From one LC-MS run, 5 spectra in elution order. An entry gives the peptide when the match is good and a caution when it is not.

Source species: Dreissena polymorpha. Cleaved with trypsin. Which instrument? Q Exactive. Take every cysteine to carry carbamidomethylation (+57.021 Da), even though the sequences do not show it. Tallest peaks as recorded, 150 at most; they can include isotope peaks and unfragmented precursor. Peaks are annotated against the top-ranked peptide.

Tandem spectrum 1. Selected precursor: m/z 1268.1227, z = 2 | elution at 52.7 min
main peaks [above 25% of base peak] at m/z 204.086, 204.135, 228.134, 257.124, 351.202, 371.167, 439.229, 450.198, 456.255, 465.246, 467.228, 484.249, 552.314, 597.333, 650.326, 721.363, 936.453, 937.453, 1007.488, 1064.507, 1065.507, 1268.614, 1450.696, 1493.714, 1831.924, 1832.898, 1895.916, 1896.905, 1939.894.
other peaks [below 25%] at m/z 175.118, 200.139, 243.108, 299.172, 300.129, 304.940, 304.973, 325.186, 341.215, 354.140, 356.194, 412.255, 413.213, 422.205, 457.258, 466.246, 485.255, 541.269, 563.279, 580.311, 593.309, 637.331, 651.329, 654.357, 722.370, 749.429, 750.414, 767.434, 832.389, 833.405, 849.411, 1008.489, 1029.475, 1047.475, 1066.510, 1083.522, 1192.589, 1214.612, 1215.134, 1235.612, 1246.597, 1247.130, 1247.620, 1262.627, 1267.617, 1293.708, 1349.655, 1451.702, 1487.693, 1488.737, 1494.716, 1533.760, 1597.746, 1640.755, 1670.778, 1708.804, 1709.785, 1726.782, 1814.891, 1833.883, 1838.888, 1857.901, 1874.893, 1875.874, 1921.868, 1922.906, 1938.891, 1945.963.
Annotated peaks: {"204.135": "y2 +GK", "351.202": "y3 +F", "465.246": "y4 +N", "593.309": "y5 +Q", "650.326": "y6 +G", "721.363": "y7 +A", "849.411": "y8 +Q", "936.453": "y9 +S", "1007.488": "y10 +A", "1064.507": "y11 +G", "1235.612": "y12 +K(carb)", "1349.655": "y13 +N", "1493.714": "y15 +GS", "1640.755": "y16 +M(ox)", "1938.891": "y19 +GLQ", "257.124": "b3 +AGQ", "371.167": "b4 +N", "484.249": "b5 +I", "597.333": "b6 +I", "654.357": "b7 +G", "767.434": "b8 +L", "1814.891": "b18", "832.389": "y8-NH3", "1047.475": "y11-NH3", "1921.868": "y19-NH3", "354.140": "b4-NH3", "467.228": "b5-NH3", "580.311": "b6-NH3", "637.331": "b7-NH3", "749.429": "b8-H2O", "750.414": "b8-NH3", "456.255": "a5", "200.139": "internal NI-CO", "228.134": "internal NI", "243.108": "internal QN", "299.172": "internal GLQ", "300.129": "internal GQN", "356.194": "internal QNI", "412.255": "internal IGLQ", "413.213": "internal GQNI", "457.258": "a5 isotope", "466.246": "y4 isotope", "485.255": "b5 isotope", "651.329": "y6 isotope", "722.370": "y7 isotope", "937.453": "y9 isotope", "1008.489": "y10 isotope", "1065.507": "y11 isotope", "1066.510": "y11 2nd isotope", "1494.716": "y15 isotope", "1939.894": "y19 isotope"}
Potential peptides: {"AGQNIIGLQM(ox)GSNK(carb)GASQAGQNFGK": "90%"}
Mods: oxidation on M10 and carbamylation on K14
Precursor neutral mass: 2534.231 Da

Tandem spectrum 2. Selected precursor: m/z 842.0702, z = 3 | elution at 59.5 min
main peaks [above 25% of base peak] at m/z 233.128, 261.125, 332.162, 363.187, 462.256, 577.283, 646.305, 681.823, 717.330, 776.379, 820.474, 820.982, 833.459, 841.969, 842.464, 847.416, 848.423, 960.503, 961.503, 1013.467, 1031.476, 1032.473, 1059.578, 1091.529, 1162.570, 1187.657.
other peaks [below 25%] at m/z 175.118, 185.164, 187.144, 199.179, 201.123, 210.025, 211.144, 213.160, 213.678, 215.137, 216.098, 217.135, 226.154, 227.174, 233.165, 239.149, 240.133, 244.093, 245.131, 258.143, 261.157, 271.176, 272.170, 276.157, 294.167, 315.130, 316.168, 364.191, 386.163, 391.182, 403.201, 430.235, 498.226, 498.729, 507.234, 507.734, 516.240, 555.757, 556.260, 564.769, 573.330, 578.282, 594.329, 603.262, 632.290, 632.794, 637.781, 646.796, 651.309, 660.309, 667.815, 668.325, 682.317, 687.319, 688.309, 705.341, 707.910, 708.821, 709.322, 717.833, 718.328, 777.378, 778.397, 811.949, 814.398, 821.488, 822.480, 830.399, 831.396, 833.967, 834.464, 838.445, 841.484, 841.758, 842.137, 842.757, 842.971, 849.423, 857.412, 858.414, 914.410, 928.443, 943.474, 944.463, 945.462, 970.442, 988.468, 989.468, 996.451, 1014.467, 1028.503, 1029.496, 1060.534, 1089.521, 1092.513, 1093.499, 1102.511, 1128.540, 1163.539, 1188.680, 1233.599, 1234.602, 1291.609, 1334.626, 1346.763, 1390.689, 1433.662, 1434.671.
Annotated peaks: {"276.157": "y2 +EK", "363.187": "y3 +S", "462.256": "y4 +V", "577.283": "y5 +D", "705.341": "y6 +Q", "776.379": "y7 +A", "847.416": "y8 +A", "960.503": "y9 +L", "1091.529": "y10 +M", "1162.570": "y11 +A", "1233.599": "y12 +A", "271.176": "b2 +VK(carb)", "857.412": "b7", "1031.476": "b9 +SS", "516.240": "b9 2+", "1128.540": "b10 +P", "564.769": "b10 2+", "1291.609": "b11 +Y", "646.305": "b11 2+", "681.823": "b12 2+ +A", "1433.662": "b13 +A", "717.330": "b13 2+", "258.143": "y2-H2O", "687.319": "y6-H2O", "688.309": "y6-NH3", "830.399": "y8-NH3", "943.474": "y9-NH3", "1013.467": "b9-H2O", "507.234": "b9-H2O 2+", "507.734": "b9-NH3 2+", "555.757": "b10-H2O 2+", "637.781": "b11-NH3 2+", "708.821": "b13-NH3 2+", "216.098": "internal QD-CO", "217.135": "internal ML-CO", "233.128": "internal PY-CO", "244.093": "internal QD", "245.131": "internal ML", "261.125": "internal PY", "315.130": "internal AQD", "316.168": "internal AML", "332.162": "internal PYA", "403.201": "internal PYAA", "364.191": "y3 isotope", "556.260": "b10-H2O 2+ isotope", "578.282": "y5 isotope", "709.322": "b13-NH3 2+ isotope", "717.833": "b13 2+ isotope", "718.328": "b13 2+ 2nd isotope", "777.378": "y7 isotope", "831.396": "y8-NH3 isotope", "848.423": "y8 isotope", "849.423": "y8 2nd isotope", "858.414": "b7 isotope", "961.503": "y9 isotope", "1014.467": "b9-H2O isotope", "1032.473": "b9 isotope", "1234.602": "y12 isotope", "1434.671": "b13 isotope"}
Potential peptides: {"VK(carb)ADRDESSPYAAMLAAQDVSEK": "90%"}
Mods: carbamylation on K2
Precursor neutral mass: 2523.189 Da

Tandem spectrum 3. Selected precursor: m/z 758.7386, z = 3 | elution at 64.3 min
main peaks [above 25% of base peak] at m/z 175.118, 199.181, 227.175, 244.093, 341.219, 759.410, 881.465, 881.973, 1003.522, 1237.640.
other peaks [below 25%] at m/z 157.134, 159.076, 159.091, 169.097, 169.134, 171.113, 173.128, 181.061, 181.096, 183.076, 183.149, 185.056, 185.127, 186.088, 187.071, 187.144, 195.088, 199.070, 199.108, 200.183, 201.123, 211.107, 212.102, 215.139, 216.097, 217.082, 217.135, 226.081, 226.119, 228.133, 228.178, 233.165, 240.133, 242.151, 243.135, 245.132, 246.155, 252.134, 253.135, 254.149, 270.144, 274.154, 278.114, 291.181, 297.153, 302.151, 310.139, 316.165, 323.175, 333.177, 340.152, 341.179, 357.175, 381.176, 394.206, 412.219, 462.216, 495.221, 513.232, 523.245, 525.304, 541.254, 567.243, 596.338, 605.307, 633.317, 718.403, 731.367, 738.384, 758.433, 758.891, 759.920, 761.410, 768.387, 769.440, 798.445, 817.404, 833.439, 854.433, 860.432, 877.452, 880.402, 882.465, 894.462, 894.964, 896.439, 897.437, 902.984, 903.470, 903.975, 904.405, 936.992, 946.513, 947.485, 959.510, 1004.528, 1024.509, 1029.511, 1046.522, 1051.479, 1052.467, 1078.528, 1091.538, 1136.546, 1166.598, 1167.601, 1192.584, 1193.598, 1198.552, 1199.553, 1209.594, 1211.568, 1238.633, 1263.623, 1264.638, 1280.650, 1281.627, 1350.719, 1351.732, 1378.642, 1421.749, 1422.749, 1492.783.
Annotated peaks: none
Potential peptides: unassigned
Precursor neutral mass: 2273.194 Da

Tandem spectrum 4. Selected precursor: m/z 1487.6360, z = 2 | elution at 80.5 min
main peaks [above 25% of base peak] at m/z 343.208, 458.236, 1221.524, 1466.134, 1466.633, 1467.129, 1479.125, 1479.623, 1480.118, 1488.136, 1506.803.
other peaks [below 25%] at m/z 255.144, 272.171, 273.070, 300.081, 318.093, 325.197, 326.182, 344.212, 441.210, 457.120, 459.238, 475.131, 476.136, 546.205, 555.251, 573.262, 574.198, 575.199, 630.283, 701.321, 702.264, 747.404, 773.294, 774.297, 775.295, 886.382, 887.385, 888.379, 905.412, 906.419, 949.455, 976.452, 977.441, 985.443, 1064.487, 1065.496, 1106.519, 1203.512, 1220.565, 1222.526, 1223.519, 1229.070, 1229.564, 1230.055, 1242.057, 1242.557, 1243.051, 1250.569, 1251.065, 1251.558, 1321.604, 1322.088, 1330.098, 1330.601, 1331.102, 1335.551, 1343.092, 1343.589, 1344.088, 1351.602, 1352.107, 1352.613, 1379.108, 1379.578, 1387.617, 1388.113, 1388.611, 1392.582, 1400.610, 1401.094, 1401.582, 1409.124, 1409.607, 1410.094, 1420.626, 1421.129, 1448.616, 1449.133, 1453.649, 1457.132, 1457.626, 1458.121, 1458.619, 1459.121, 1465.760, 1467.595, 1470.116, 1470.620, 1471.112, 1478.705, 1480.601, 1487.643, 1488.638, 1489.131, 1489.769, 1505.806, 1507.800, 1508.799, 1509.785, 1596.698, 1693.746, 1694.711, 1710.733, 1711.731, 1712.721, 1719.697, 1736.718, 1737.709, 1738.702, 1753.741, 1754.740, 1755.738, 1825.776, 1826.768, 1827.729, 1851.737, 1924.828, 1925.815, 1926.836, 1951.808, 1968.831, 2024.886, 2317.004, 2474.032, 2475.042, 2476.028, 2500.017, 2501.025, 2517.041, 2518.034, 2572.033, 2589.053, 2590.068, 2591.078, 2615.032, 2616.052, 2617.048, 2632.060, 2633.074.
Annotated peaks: none
Potential peptides: no reliable match
Precursor neutral mass: 2973.257 Da

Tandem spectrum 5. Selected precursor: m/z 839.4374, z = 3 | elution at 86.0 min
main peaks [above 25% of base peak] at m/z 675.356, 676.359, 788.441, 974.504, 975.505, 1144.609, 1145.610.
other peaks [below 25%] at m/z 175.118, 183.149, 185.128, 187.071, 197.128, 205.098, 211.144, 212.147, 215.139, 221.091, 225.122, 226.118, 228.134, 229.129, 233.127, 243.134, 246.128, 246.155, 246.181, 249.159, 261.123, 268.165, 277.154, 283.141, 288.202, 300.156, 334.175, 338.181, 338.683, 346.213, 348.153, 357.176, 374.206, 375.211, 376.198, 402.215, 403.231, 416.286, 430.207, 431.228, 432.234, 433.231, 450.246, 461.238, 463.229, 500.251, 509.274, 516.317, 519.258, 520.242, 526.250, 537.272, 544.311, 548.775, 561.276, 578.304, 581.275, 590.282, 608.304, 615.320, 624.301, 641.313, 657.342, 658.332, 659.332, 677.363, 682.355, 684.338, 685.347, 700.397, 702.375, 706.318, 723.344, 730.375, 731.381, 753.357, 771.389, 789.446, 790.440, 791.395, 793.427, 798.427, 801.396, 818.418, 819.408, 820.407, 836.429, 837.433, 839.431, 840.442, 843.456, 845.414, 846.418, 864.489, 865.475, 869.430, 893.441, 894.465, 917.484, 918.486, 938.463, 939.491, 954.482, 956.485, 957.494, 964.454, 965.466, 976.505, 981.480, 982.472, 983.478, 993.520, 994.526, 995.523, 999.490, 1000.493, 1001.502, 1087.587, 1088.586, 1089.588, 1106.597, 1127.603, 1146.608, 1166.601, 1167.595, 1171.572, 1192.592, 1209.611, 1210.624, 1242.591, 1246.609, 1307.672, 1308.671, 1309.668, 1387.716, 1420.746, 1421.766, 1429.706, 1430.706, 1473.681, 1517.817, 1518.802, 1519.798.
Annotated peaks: {"175.118": "y1 +R", "246.155": "y2 +A", "450.246": "y4 +GF", "578.304": "y5 +Q", "675.356": "y6 +P", "338.181": "y6 2+", "788.441": "y7 +L", "917.484": "y8 +E", "974.504": "y9 +G", "1087.587": "y10 +L", "1144.609": "y11 +G", "1307.672": "y12 +Y", "1420.746": "y13 +L", "1517.817": "y14 +P", "205.098": "b2 +FG", "376.198": "b3 +K(carb)", "463.229": "b4 +S", "723.344": "b6 +PY", "836.429": "b7 +L", "999.490": "b8 +Y", "500.251": "b8 2+", "548.775": "b9 2+ +P", "1429.706": "b12 +LYG", "229.129": "y2-NH3", "375.211": "y3-H2O", "432.234": "y4-H2O", "561.276": "y5-NH3", "658.332": "y6-NH3", "956.485": "y9-H2O", "702.375": "y13-NH3 2+", "706.318": "b6-NH3", "818.418": "b7-H2O", "819.408": "b7-NH3", "981.480": "b8-H2O", "982.472": "b8-NH3", "1192.592": "b10-NH3", "839.431": "p 3+", "183.149": "internal PL-CO", "187.071": "internal GE", "211.144": "internal PL", "215.139": "internal EL-CO", "221.091": "internal YG", "225.122": "internal EL-H2O", "226.118": "internal PQ", "228.134": "internal GLG", "233.127": "internal PY-CO", "243.134": "internal EL", "249.159": "internal YL-CO", "261.123": "internal PY", "277.154": "internal YL", "283.141": "internal PQG", "300.156": "internal LGE", "334.175": "internal LYG", "348.153": "internal SPY", "357.176": "internal GLGE", "374.206": "internal PYL", "430.207": "internal PQGF", "431.228": "internal PLYG", "461.238": "internal SPYL", "519.258": "internal K(carb)SPY", "537.272": "internal PYLY", "544.311": "internal PLYGL", "212.147": "internal PL isotope", "338.683": "y6 2+ isotope", "659.332": "y6-NH3 isotope", "676.359": "y6 isotope", "677.363": "y6 2nd isotope", "789.446": "y7 isotope", "820.407": "b7-NH3 isotope", "837.433": "b7 isotope", "918.486": "y8 isotope", "957.494": "y9-H2O isotope", "975.505": "y9 isotope", "976.505": "y9 2nd isotope", "983.478": "b8-NH3 isotope", "1000.493": "b8 isotope", "1001.502": "b8 2nd isotope", "1088.586": "y10 isotope", "1089.588": "y10 2nd isotope", "1145.610": "y11 isotope", "1146.608": "y11 2nd isotope", "1308.671": "y12 isotope", "1309.668": "y12 2nd isotope", "1430.706": "b12 isotope"}
Potential peptides: {"FGK(carb)SPYLYPLYGLGELPQGFAR": "50%", "(carb)-FGKSPYLYPLYGLGELPQGFAR": "35%", "something else": "15%"}
Precursor neutral mass: 2515.290 Da